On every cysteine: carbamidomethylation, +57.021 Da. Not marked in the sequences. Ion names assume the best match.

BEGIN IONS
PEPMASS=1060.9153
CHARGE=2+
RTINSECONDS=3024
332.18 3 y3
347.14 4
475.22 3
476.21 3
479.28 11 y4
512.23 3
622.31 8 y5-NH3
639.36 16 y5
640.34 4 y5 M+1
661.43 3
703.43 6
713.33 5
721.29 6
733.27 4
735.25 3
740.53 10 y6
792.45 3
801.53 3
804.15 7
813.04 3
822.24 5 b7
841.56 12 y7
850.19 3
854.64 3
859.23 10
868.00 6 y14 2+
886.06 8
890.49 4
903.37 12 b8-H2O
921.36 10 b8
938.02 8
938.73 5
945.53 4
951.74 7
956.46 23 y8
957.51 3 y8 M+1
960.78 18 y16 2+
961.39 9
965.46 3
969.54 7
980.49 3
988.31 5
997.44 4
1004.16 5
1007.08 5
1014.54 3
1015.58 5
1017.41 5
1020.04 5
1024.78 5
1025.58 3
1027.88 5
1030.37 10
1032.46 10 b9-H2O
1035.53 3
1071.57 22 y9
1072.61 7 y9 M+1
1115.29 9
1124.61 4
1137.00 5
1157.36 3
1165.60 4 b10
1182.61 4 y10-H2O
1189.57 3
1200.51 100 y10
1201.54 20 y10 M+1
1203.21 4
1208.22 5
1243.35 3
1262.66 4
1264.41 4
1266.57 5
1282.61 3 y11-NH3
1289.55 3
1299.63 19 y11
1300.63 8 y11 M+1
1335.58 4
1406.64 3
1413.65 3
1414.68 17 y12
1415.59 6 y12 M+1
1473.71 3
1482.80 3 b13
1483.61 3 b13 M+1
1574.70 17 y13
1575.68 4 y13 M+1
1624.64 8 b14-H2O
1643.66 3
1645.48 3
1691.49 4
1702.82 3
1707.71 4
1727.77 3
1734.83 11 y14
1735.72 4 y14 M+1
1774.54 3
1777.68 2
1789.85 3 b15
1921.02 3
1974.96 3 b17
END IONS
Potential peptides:
- SLGECCDVEDS[Formyl]TTCFNAK (0.85)
PTMs: formylation on S11; Formula: C83H129N23O36S3; Explained intensity: 60%; Bonds covered: 14 of 17; Protein: Vitamin D-binding protein (GC, P02774); Residues: 371-388; Protein's organism: Homo sapiens; Measured neutral mass: 2119.816 Da; Residues whose order the peaks leave open: S1-L2, G3-E4, N16-A17

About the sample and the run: The sample was sourced from Homo sapiens. Conditions of this sample: material: blood plasma, immunodepleted of 14 abundant proteins. Cleavage enzyme: trypsin. Mass spectrometer: LTQ Orbitrap Elite. Fragmentation method: CID. Fragment masses are of low resolution, good to about 0.5 m/z.